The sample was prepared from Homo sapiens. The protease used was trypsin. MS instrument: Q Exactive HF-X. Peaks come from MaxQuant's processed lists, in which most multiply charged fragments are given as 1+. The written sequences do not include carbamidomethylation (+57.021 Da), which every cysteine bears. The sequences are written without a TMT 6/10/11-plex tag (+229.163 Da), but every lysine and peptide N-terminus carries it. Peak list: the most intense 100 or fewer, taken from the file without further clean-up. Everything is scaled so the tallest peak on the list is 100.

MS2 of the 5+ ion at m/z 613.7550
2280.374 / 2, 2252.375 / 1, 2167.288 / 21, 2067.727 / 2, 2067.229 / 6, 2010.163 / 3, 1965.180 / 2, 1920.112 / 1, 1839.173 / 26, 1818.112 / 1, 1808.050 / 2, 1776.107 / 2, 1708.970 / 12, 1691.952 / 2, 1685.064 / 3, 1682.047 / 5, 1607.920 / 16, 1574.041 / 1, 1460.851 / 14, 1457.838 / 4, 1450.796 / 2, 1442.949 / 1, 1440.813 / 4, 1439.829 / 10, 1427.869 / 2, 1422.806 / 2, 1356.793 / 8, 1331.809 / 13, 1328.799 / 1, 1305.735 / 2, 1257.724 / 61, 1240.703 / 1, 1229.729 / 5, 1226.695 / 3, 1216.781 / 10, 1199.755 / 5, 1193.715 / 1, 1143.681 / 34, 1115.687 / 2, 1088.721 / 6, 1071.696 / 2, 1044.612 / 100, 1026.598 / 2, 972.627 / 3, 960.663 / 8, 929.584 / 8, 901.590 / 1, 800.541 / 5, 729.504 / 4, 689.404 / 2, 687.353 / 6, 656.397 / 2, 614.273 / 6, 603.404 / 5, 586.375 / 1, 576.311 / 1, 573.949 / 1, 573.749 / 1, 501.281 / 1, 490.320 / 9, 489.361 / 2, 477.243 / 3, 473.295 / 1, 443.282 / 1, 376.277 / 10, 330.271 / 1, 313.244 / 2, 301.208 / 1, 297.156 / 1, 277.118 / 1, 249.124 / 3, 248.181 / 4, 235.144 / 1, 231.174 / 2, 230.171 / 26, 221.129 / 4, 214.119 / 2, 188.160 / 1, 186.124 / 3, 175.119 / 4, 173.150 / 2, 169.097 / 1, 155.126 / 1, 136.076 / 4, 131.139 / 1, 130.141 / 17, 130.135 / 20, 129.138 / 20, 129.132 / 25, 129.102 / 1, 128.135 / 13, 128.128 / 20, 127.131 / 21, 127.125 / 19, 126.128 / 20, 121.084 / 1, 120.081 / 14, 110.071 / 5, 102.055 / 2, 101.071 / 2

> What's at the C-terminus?
Lysine, symbol K.

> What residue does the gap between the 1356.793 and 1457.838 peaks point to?
Subtraction gives 101.045, which matches the residue mass of threonine (T) (101.048).

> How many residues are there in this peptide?
19 residues long.

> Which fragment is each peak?
376.277 = y1 | 490.320 = y2 | 603.404 = y3 | 960.663 = y4 | 1088.721 = y5 | 1216.781 = y6 | 1331.809 = y7 | 1460.851 = y8 | 1607.920 = y9 | 1708.970 = y10 | 1808.050 = y11 | 729.504 = b3 | 800.541 = b4 | 929.584 = b5 | 1044.612 = b6 | 1143.681 = b7 | 1257.724 = b8 | 1356.793 = b9 | 1457.838 = b10 | 473.295 = y2-NH3 | 586.375 = y3-NH3 | 1071.696 = y5-NH3 | 1199.755 = y6-NH3 | 1691.952 = y10-NH3 | 1026.598 = b6-H2O | 1240.703 = b8-NH3 | 1439.829 = b10-H2O | 1440.813 = b10-NH3 | 901.590 = a5 | 1115.687 = a7 | 1229.729 = a8 | 1328.799 = a9 | 186.124 = int(VN-CO) | 214.119 = int(VN) | 221.129 = int(TF-CO) | 249.124 = int(TF) | 277.118 = int(FE) | 101.071 = imm(Q) | 102.055 = imm(E) | 120.081 = imm(F) | 230.171 = cleaved tag | 126.128 = reporter | 127.125 = reporter | 127.131 = reporter | 128.128 = reporter | 128.135 = reporter | 129.132 = reporter | 129.138 = reporter | 130.135 = reporter | 130.141 = reporter | 131.139 = reporter | 121.084 = imm(F) M+1 | 231.174 = cleaved tag M+1

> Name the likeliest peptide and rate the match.
KAAAEDVNVTFEDQQKINK
Posterior probability: 99%
Could also be: none

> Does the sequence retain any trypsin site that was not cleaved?
The number of missed sites is 2: after K1 and K16.

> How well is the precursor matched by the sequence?
The m/z calculates to 613.7548, so the error is +0.3 ppm.